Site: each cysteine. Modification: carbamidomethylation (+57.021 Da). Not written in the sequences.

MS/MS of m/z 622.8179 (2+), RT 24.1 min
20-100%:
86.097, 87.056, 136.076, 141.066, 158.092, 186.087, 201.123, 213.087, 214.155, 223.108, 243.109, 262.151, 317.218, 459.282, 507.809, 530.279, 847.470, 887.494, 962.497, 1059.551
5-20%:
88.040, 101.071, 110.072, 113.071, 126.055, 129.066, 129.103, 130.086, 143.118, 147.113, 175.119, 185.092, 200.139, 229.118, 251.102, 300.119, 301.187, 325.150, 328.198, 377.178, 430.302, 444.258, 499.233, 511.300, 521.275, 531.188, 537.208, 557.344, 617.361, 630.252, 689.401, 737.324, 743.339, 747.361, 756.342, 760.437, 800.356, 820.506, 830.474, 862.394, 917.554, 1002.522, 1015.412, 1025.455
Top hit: NAPDSACVIGLK [confident]
Molecular formula: C52H89N15O18S
Monoisotopic mass: 1243.6231 Da
Precursor mass error: -1.5 ppm
Matched intensity: 51%
Cleavages seen: 8 of 11
Protein: ATP-dependent 6-phosphofructokinase, liver type (PFKL, P17858)
Location: 702-713
Taxon: Homo sapiens
Neutral mass: 1243.621 Da
Order taken from the database: N1-A2, C7-V8, G10-L11
Peak assignments:
530.279 y10++
158.092 a2+
86.097 Imm-L/I
1059.551 y10+
962.497 y9+
847.470 y8+
186.087 b2+
213.087 int PD
87.056 a1+
317.218 y3+
521.275 y10-H2O++
147.113 y1+
185.092 int PD-CO
689.401 y6+
760.437 y7+
430.302 y4+
88.040 Imm-D
300.119 int PDS
129.103 y1-H2O+
630.252 int PDSACV
130.086 y1-NH3+
531.188 int PDSAC

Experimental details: The sample originates from Homo sapiens. Fragmentation mode: HCD.